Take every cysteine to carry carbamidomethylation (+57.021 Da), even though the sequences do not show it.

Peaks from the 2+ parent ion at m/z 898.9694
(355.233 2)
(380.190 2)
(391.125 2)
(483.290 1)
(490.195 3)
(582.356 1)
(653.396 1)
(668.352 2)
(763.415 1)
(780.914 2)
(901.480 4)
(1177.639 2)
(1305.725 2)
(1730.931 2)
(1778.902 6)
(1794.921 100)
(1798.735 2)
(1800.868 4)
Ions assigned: 380.190 b3
Match: EHLLNTGAMIVGESGLR (low, 60%)

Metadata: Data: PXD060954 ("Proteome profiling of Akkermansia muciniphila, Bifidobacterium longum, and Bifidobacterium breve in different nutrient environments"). Sample: Akkermansia muciniphila ATCC BAA-835. Recorded for this sample: strain: ATCC BAA-835; treatment: monoculture; medium: BHI base medium; material: cell pellet; time: 24 h. Proteolytic enzyme: trypsin. Spectra were acquired on timsTOF Pro.